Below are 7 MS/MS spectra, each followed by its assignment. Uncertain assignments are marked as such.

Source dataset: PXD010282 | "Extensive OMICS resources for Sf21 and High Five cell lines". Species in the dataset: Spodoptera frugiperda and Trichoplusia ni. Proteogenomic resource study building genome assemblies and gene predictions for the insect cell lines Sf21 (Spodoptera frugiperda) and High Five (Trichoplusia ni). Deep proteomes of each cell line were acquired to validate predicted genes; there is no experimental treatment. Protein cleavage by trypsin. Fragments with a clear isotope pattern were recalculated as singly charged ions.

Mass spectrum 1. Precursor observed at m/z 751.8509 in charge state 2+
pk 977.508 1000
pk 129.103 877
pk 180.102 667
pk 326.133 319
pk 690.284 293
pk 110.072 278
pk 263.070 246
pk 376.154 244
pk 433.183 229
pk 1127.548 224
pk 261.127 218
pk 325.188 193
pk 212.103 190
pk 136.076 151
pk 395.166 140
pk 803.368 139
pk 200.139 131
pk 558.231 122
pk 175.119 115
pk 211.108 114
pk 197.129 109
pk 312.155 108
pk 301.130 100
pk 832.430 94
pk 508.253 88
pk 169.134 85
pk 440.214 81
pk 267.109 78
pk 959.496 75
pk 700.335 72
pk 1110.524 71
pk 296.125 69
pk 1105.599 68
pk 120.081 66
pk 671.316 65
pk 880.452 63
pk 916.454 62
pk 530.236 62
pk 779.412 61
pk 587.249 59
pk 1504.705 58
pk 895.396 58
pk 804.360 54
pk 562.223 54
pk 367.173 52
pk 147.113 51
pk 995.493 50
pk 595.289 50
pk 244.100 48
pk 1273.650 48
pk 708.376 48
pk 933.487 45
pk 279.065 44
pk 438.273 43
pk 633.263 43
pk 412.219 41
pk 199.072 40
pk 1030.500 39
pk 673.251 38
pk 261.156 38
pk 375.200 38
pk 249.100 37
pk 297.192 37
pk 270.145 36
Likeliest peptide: IM[+15.9949]DPNIIGAEHYN - 99%
PTMs: oxidation on M2
Calculated mass: 1501.6871 Da
Bonds covered: 10 of 12
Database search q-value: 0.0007
Precursor neutral mass: 1501.687 Da
Peak assignments:
110.072 Imm-H
136.076 Imm-Y
197.129 b2-CH4SO
261.127 b2
296.125 y2
312.155 b3-CH4SO
325.188 internal PNI
376.154 b3
395.166 internal GAEH
433.183 y3
438.273 internal PNII
440.214 internal DPNI
562.223 y4
587.249 b5
595.289 b11-H2O++
633.263 y5
690.284 y6
700.335 b6
803.368 y7
916.454 y8
1030.500 y9
1110.524 y10-NH3
1127.548 y10

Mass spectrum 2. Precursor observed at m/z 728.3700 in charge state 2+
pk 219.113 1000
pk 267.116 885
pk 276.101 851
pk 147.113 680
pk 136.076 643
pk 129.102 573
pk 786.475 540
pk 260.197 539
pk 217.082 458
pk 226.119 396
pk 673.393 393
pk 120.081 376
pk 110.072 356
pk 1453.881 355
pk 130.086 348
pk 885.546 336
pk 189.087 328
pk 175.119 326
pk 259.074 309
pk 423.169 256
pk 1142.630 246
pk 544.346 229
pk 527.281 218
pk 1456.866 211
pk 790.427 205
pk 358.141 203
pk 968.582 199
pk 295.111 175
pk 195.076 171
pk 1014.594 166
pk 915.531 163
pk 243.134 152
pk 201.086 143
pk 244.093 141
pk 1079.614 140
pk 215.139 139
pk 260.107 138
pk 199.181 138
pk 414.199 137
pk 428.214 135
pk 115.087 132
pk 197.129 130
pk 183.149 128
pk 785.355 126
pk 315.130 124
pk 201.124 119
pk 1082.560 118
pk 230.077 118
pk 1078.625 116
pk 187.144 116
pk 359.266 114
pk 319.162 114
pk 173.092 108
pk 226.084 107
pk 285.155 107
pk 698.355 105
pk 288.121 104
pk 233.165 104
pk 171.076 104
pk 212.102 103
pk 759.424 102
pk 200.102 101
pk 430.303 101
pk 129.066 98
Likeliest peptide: YMQM[+15.9949]VIENAVIK with an M+1 precursor - 90%
PTMs: oxidation on M4
Calculated mass: 1453.7309 Da
Bonds covered: 10 of 11
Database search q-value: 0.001
Precursor neutral mass: 1454.725 Da (M+1 peak)
Peak assignments:
129.102 y1-H2O
130.086 y1-NH3
136.076 Imm-Y
147.113 y1
260.197 y2
267.116 a2
285.155 internal NAV
295.111 b2
315.130 internal ENA
359.266 y3
414.199 internal ENAV
423.169 b3
428.214 internal IENA
430.303 y4
544.346 y5
673.393 y6
786.475 y7
885.546 y8
968.582 y9-CH4SO
1142.630 y10-H2O

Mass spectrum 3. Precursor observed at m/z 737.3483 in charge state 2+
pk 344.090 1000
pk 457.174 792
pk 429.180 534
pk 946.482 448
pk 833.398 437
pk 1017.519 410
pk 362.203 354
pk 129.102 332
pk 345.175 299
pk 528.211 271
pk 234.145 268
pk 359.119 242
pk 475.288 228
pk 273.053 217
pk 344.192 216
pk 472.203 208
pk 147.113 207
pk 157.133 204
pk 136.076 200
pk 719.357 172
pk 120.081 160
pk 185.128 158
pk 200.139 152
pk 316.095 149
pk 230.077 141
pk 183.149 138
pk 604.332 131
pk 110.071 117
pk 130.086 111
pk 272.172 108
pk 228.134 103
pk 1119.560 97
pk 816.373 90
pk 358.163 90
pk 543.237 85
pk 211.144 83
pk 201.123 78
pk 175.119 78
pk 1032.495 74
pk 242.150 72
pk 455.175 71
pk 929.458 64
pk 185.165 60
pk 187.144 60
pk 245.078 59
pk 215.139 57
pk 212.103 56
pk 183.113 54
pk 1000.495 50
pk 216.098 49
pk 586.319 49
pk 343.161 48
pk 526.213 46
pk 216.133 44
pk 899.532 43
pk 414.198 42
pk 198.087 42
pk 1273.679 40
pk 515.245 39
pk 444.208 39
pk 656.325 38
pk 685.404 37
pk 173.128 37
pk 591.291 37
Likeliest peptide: C[+39.9949]EALALNDEIQSK - 75%
Precursor neutral mass: 1472.682 Da
Peak assignments:
129.102 y1-H2O
130.086 y1-NH3
147.113 y1
157.133 internal AL-CO
185.128 internal AL
198.087 internal QS-H2O
200.139 internal LN-CO
216.098 internal QS
216.133 y2-H2O
228.134 internal LN
230.077 internal ND
234.145 y2
242.150 internal IQ
245.078 internal DE
273.053 b2
316.095 a3
343.161 internal LND
344.090 b3
344.192 y3-H2O
345.175 y3-NH3
358.163 internal DEI
359.119 internal NDE
362.203 y3
414.198 internal ALND
429.180 a4
457.174 b4
472.203 internal LNDE
475.288 y4
528.211 b5
586.319 y5-H2O
604.332 y5
719.357 y6
816.373 y7-NH3
833.398 y7
929.458 y8-NH3
946.482 y8
1000.495 y9-NH3
1017.519 y9

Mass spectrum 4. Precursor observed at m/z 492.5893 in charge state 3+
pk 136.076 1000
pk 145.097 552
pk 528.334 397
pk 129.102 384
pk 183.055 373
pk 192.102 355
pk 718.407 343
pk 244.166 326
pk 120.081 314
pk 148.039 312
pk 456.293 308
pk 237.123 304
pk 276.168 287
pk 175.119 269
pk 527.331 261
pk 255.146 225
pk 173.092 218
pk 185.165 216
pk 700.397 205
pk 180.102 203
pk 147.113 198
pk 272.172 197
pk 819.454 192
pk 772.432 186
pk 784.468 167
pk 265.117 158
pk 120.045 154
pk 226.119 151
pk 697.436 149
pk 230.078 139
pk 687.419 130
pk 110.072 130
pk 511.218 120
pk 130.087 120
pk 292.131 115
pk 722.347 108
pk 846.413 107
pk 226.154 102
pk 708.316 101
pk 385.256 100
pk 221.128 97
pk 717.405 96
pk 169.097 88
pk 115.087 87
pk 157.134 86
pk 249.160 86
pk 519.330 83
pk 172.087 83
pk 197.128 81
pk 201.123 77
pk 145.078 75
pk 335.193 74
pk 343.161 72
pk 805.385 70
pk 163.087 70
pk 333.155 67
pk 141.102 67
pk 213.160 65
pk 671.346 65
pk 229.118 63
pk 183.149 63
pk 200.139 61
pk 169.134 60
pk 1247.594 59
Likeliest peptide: TALDNLC[+57.0215]THLSTK with an M+2 precursor - 40%
Precursor neutral mass: 1474.746 Da (M+2 peak)
Peak assignments:
110.072 Imm-H
129.102 y1-H2O
130.087 y1-NH3
145.097 a2
147.113 y1
173.092 b2
335.193 y3
846.413 y7

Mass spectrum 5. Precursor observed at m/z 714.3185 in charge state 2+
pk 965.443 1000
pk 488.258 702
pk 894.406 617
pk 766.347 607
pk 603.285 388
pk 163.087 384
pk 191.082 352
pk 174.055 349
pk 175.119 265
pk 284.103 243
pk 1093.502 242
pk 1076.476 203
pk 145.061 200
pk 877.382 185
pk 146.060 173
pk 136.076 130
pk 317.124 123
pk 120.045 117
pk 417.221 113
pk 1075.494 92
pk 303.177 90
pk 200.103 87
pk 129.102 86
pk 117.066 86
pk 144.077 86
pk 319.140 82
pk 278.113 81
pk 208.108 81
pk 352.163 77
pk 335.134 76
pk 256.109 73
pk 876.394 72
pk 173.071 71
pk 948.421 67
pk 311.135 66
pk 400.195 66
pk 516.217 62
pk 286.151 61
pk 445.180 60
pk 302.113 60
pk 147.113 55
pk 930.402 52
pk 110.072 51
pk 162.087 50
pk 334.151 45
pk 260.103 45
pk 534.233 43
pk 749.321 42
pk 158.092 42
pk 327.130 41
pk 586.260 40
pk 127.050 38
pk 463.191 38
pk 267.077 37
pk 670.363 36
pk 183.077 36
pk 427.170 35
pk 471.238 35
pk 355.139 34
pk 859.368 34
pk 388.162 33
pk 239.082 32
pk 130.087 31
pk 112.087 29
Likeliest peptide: GSW[+3.9949]QAQYDANQR - 90%
PTMs: oxidation to kynurenine on W3
Calculated mass: 1426.6226 Da
Bonds covered: 10 of 11
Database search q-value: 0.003
Taxon: Spodoptera frugiperda
Precursor neutral mass: 1426.622 Da
Peak assignments:
112.087 Imm-R-NH3
117.066 a2
127.050 b2-H2O
136.076 Imm-Y
145.061 b2
158.092 y1-NH3
175.119 y1
200.103 internal QA
260.103 internal SW[+3.9949]-H2O
278.113 internal SW[+3.9949]
286.151 y2-NH3
303.177 y2
317.124 b3-H2O
319.140 internal W[+3.9949]Q
335.134 b3
400.195 y3-NH3
417.221 y3
445.180 b4-H2O
463.191 b4
488.258 y4
516.217 b5-H2O
534.233 b5
586.260 y5-NH3
603.285 y5
749.321 y6-NH3
766.347 y6
876.394 y7-H2O
877.382 y7-NH3
894.406 y7
948.421 y8-NH3
965.443 y8
1075.494 y9-H2O
1076.476 y9-NH3
1093.502 y9

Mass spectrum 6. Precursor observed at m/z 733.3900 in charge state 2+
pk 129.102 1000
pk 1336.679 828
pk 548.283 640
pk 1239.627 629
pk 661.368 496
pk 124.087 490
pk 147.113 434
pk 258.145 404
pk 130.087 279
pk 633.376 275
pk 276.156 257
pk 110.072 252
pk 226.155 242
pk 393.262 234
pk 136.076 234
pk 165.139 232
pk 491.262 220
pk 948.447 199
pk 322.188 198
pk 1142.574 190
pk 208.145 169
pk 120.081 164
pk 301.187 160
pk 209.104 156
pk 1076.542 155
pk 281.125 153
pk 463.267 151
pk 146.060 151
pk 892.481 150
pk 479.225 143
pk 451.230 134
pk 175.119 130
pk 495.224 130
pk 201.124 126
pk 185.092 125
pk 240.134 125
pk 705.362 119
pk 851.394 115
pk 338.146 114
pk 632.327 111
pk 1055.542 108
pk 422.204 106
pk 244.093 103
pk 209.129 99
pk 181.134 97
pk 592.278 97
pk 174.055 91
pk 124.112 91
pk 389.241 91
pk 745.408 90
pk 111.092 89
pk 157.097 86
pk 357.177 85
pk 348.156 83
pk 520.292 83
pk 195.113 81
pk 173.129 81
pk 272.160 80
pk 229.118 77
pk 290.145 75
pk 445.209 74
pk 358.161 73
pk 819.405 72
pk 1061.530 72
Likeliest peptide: KPPSYFINEIEK with an M+1 precursor - 99%
PTMs: none
Calculated mass: 1463.7660 Da
Bonds covered: 10 of 11
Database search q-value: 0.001
Taxon: Spodoptera frugiperda
Precursor neutral mass: 1464.765 Da (M+1 peak)
Peak assignments:
120.081 Imm-F
129.102 y1-H2O
130.087 y1-NH3
136.076 Imm-Y
147.113 y1
208.145 b2-H2O
209.129 b2-NH3
226.155 b2
258.145 y2-H2O
276.156 y2
348.156 internal PSY
357.177 internal INE
389.241 y3
445.209 internal PPSY
495.224 internal PSYF
592.278 internal PPSYF
632.327 y5
705.362 internal PPSYFI
745.408 y6
892.481 y7
1055.542 y8
1076.542 b9
1142.574 y9
1239.627 y10
1336.679 y11

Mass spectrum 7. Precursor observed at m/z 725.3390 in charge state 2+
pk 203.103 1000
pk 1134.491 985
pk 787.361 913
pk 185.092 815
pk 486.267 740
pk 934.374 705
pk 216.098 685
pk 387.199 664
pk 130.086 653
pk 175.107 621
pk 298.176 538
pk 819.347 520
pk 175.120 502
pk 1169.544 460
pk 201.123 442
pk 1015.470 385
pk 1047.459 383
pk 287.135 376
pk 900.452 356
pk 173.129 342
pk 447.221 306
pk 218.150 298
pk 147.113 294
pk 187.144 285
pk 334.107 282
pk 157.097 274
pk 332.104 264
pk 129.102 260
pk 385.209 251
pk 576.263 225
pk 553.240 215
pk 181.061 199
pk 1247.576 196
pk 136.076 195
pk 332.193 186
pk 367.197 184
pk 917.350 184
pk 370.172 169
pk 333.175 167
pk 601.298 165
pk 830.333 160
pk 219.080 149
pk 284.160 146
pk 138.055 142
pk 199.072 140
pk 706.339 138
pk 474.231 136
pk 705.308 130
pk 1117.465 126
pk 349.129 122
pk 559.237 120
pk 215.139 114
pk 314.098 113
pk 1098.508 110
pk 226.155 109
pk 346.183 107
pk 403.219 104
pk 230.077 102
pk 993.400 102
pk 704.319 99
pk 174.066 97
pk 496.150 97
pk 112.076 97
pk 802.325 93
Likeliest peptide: TTISLDNEEN[+0.9840]NAK - 50%; or TTISLDNEENN[+0.9840]AK - 50%
Too few site-determining ions to place the modification firmly.
Taxon: Spodoptera frugiperda
Precursor neutral mass: 1448.663 Da
Peak assignments (first sequence):
129.102 y1-H2O
130.086 y1-NH3
147.113 y1
175.107 a2
185.092 b2-H2O
187.144 internal TI-CO
201.123 y2-NH3
203.103 b2
215.139 internal TI
218.150 y2
230.077 internal DN
298.176 b3-H2O
332.193 y3
385.209 b4-H2O
403.219 b4
447.221 y4
559.237 y5-NH3
576.263 y5
705.308 y6
802.325 y7-NH3
819.347 y7
917.350 y8-NH3
934.374 y8
1047.459 y9
1117.465 y10-NH3
1134.491 y10
1247.576 y11